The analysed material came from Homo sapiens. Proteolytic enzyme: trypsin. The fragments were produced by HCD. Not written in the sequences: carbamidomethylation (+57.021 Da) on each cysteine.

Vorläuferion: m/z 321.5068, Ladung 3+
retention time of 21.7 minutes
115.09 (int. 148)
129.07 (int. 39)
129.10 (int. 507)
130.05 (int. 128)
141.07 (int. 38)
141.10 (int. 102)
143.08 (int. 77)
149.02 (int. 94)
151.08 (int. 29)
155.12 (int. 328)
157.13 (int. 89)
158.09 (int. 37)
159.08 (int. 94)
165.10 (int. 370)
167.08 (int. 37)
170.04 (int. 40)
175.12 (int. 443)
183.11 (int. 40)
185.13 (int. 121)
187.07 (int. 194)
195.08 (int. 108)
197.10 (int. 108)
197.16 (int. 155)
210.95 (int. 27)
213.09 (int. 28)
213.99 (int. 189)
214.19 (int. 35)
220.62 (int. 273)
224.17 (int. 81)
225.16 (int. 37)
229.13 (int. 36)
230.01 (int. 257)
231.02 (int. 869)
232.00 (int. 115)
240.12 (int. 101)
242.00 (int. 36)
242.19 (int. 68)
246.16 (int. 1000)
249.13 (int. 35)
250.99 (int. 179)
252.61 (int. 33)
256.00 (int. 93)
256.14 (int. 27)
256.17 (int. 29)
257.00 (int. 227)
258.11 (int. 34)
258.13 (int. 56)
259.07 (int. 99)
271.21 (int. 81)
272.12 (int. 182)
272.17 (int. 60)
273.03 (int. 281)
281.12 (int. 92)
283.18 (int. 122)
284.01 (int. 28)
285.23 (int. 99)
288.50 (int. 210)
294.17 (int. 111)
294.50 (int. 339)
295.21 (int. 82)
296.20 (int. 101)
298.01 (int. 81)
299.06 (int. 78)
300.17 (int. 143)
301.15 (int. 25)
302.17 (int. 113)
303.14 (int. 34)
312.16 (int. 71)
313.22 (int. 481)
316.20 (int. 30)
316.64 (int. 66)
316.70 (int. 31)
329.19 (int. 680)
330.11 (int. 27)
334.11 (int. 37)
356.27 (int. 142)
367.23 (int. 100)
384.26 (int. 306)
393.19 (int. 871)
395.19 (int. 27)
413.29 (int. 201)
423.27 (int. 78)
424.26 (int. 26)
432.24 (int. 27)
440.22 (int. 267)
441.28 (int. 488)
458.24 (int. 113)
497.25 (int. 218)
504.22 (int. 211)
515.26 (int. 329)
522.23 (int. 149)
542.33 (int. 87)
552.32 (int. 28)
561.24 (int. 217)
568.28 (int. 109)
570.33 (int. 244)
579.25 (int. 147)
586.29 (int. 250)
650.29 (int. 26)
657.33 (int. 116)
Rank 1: KIAAGEM(ox)AR - 0.99
Mods: oxidation on M7
Formula: C39H71N13O13S
Precursor error: -3.0 ppm
Intensity explained: 52%
Backbone bonds with an ion: 7 of 8
Protein match: Thioredoxin domain-containing protein 3 (NME8, Q8N427)
Species: Homo sapiens
Order taken from the database: K1-I2
Explained peaks: {"y1": 175.12, "y2": 246.16, "y3": 393.19, "y3 2+": 197.10, "y4": 522.23, "y5": 579.25, "y6": 650.29, "b2": 242.19, "b3": 313.22, "b4": 384.26, "b5": 441.28, "b6": 570.33, "y1-NH3": 158.09, "y2-NH3": 229.13, "y3-CH4SO": 329.19, "y3-CH4SO 2+": 165.10, "y4-CH4SO": 458.24, "y4-H2O": 504.22, "y4-H2O 2+": 252.61, "y5-CH4SO": 515.26, "y5-H2O": 561.24, "y5-H2O 2+": 281.12, "y6-CH4SO": 586.29, "y6-H2O 2+": 316.64, "y7-CH4SO": 657.33, "b2-H2O": 224.17, "b2-NH3": 225.16, "b3-H2O": 295.21, "b3-NH3": 296.20, "b4-NH3": 367.23, "b5-H2O": 423.27, "b5-NH3": 424.26, "a2": 214.19, "a3": 285.23, "a4": 356.27, "a5": 413.29, "a6": 542.33, "p-CH4SO 3+": 300.17, "int. IAA": 256.17, "int. AGE": 258.11, "int. GEM(ox)": 334.11}